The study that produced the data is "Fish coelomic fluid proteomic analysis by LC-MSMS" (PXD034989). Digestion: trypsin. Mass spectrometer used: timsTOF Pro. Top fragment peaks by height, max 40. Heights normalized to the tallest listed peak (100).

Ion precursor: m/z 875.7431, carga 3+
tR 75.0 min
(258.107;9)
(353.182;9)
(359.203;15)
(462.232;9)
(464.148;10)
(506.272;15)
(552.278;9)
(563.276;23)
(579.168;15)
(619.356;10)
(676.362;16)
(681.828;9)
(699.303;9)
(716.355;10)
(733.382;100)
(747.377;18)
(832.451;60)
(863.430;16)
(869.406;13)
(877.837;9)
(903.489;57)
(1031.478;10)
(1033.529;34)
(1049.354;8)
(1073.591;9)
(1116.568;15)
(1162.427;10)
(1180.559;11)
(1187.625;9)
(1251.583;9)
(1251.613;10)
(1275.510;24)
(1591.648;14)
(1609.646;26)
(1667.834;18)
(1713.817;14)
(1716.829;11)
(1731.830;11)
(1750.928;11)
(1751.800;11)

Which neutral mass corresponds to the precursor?
2624.207 Da [(m/z − 1.00728) × 3].

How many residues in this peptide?
27 amino acid residues.

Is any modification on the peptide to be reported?
Yes, as follows: carbamidomethylation on C4.

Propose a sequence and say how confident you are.
SDTC(+57.02)DGDSGGPLLYNGLAVGITSNGGK - secure, 99%

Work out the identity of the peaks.
462.232: y5, 563.276: y6, 676.362: y7, 733.382: y8, 832.451: y9, 903.489: y10, 1073.591: y12, 1187.625: y13, 464.148: b4, 579.168: b5, 1049.354: b11, 1162.427: b12, 1275.510: b13, 1609.646: b16, 716.355: y8-NH3, 1591.648: b16-H2O
Probable co-eluting peptide: EQLQAM(+15.99)GLEDLFSPR [z=2] - 258.107: b2, 359.203: y3, 506.272: y4, 619.356: y5, 863.430: y7, 1033.529: y9, 1180.559: y10